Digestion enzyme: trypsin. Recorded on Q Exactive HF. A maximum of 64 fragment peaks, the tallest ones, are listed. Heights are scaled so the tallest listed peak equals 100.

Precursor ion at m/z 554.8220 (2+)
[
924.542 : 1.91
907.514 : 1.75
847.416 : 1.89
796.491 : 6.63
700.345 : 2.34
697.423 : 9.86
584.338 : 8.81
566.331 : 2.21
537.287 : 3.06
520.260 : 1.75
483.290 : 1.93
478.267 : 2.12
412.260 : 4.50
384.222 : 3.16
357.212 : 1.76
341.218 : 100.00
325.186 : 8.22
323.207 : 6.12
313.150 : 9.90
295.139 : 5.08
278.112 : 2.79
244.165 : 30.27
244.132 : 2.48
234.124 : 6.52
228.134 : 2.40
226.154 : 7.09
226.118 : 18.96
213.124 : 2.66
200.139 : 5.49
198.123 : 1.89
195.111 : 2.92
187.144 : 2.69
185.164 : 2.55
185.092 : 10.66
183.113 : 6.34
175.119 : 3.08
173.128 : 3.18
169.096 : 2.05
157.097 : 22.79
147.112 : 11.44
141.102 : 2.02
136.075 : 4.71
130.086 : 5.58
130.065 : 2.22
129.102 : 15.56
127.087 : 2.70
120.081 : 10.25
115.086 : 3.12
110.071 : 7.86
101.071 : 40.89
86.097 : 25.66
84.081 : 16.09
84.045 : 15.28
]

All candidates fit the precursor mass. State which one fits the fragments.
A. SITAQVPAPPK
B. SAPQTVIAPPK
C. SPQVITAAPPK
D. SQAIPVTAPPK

C fits best. Match counts for b and y ions: 4 for A, 4 for B, 10 for C and 4 for D.

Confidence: very high, 99%
Labelled peaks:
y1: 147.112
y2: 244.165
y3: 341.218
y5: 483.290
y6: 584.338
y7: 697.423
y8: 796.491
y9: 924.542
b2: 185.092
b3: 313.150
y1-H2O: 129.102
y1-NH3: 130.086
y2-H2O: 226.154
y3-H2O: 323.207
y6-H2O: 566.331
b3-H2O: 295.139
a2: 157.097
internal AP-CO: 141.102
internal AP: 169.096
internal PP: 195.111
internal PQ-CO: 198.123
internal QV-CO: 200.139
internal PQ: 226.118
internal QV: 228.134
internal PQV: 325.186
internal ITAA: 357.212
Q-NH3 immonium: 84.045
K-NH3 immonium: 84.081
L/I immonium: 86.097
Q immonium: 101.071